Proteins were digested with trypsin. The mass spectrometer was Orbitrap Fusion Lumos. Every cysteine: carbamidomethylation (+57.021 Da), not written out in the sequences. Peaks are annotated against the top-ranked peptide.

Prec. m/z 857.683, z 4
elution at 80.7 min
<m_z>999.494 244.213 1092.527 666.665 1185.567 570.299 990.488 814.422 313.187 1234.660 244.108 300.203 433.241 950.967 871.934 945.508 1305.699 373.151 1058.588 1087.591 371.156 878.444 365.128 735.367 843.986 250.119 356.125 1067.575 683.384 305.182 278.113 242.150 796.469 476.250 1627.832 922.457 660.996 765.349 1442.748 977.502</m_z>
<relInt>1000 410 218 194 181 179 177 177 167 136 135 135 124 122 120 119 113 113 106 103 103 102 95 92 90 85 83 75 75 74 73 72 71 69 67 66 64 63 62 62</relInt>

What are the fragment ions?
999.494 y18(2+); 1092.527 y20(2+); 666.665 y18(3+); 1185.567 y21(2+); 570.299 y5; 990.488 y18-H2O(2+); 814.422 y14(2+); 313.187 b3; 1234.660 y10; 244.108 int WG; 433.241 y4; 950.967 y17(2+); 871.934 y15(2+); 945.508 b9; 1305.699 y11; 373.151 int WGE; 1058.588 b10; 1087.591 y9; 371.156 int PGTN(deam); 735.367 b7; 250.119 int NY-CO; 683.384 y6; 305.182 y3; 278.113 int NY; 242.150 int QL; 796.469 y7; 476.250 b4; 1627.832 y14; 922.457 y16(2+); 1442.748 y12

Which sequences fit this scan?
VVNYTTGPIIWGEPGTN(deam)GQHAFYQLLHQGTK
How sure: 0.99
Other possibilities: n/a

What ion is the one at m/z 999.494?
It is y18(2+) at m/z 999.494: the last 18 residues (PGTNGQHAFYQLLHQGTK), charge 2+.

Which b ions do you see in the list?
b3, b4, b7, b9 and b10.